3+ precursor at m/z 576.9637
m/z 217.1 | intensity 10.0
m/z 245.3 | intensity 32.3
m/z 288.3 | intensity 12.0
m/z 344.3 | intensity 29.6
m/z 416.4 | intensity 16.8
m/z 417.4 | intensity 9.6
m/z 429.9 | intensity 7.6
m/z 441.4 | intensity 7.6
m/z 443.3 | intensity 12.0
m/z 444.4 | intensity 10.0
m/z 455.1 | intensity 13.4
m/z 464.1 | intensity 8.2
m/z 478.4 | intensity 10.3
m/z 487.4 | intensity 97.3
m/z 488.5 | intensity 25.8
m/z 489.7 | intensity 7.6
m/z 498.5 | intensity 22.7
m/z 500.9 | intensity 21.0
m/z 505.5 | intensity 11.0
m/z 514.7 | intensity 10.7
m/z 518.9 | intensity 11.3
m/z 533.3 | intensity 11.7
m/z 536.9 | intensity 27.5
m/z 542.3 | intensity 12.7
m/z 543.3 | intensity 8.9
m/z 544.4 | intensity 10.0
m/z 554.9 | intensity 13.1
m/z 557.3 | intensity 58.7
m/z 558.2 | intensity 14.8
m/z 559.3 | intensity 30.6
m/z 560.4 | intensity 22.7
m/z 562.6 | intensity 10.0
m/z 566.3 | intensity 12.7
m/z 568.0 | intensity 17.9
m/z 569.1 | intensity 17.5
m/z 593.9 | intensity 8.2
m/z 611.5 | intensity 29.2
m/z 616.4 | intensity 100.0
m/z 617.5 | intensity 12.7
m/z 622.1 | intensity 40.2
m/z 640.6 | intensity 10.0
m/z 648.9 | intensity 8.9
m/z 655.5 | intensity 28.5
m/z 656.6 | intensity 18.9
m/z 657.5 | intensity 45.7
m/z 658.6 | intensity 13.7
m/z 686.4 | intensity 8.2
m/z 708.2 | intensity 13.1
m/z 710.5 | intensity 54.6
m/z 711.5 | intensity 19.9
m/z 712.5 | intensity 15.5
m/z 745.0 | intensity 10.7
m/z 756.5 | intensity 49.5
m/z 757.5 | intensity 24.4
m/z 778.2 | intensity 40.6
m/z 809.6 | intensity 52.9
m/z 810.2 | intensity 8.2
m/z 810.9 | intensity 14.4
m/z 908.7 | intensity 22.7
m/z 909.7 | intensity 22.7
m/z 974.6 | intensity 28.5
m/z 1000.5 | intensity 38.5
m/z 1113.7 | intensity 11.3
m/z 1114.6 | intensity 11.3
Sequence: VSNENLVDELEAQIR
Estimated confidence: firm
Next best: none
PTMs: none | Chemical formula: C72H121N21O28 | Precursor error: +0.2 ppm | Share of listed intensity explained: 45% | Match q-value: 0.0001 | Neutral mass: 1727.869 Da | Order not fixed by the main ion series: V1-N5
Fragment assignments: 288.3 [y2] | 416.4 [y3] | 429.9 [y7^2] | 487.4 [y4] | 488.5 [y4 M+1] | 500.9 [b9^2] | 536.9 [y9^2] | 544.4 [b5] | 557.3 [b10^2] | 616.4 [y5] | 617.5 [y5 M+1] | 622.1 [b11^2] | 657.5 [b12^2 or b6] | 756.5 [b7] | 757.5 [b7 M+1] | 778.2 [b14^2] | 1000.5 [b9] | 1113.7 [b10]

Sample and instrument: Species listed for the study: Bathymodiolus thermophilus and Bathymodiolus azoricus. The sample: material: gill tissue. Proteolytic enzyme: trypsin. Fragment tolerance: 0.5 m/z.